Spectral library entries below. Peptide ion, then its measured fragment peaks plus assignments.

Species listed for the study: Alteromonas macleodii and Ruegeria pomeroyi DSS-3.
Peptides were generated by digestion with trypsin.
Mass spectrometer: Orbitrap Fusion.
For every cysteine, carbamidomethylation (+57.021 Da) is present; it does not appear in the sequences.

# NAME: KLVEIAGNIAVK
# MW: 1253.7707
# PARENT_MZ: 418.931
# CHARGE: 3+
# M/Z	Int.	label
157.133	0.16	IA-CO internal
171.112	0.17	AV internal
172.071	0.28	GN internal
175.119	0.55
177.102	0.15
183.149	0.15
185.128	0.15	IA internal
191.117	0.45
195.112	0.18
197.165	0.23
201.123	0.19	VE-CO internal
213.123	0.16
229.117	0.18	VE internal
243.108	0.17	AGN internal
246.180	0.45	y(2)+
285.156	0.44	GNI internal
288.202	0.15
311.170	0.17
317.218	0.56	y(3)+
328.198	0.16
329.192	0.16
339.164	0.19
341.254	0.19	b(3)+
356.191	0.47	IAGN internal
384.684	0.17
401.286	0.15
430.302	0.21	y(4)+
442.298	0.14	a(4)+
452.287	0.33	b(4)-H2O+
470.297	0.91	b(4)+
539.329	0.20
544.344	0.17	y(5)+
555.388	0.27	a(5)+
565.369	0.25	b(5)-H2O+
583.381	0.67	b(5)+
584.395	0.23
601.365	1.00	y(6)+
617.360	0.78
672.402	0.59	y(7)+
768.361	0.36
Probability correct: 99%

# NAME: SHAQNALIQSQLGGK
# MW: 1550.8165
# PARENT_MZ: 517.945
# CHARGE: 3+
# M/Z	Int.	label
157.133	0.14	AL-CO internal
175.119	0.29
181.060	0.30
185.128	0.24	AL internal
199.071	0.23
201.087	0.14
216.097	0.16	QS internal
225.098	0.21	b(2)+
227.066	0.31
235.119	0.37
261.155	0.39	y(3)+
282.629	0.17
296.134	0.18	b(3)+
296.627	0.13	b(6)-NH3++
305.139	0.21	b(6)++
309.118	0.13
315.174	0.20
335.097	0.13
353.108	0.15
374.239	0.34	y(4)+
375.197	0.25
399.114	0.16
424.193	0.14	b(4)+
484.743	0.45
504.243	0.16
533.270	0.38
538.236	0.42	b(5)+
589.330	0.54	y(6)+
609.272	1.00	b(6)+
617.325	0.22
654.811	0.16
694.351	0.16	b(14)-H2O++
699.378	0.15	y(7)-H2O+
700.362	0.41	y(7)-NH3+
717.388	0.46	y(7)+
722.357	0.49	b(7)+
732.351	0.44
830.471	0.38	y(8)+
831.419	0.48
968.477	0.19
Probability correct: 99%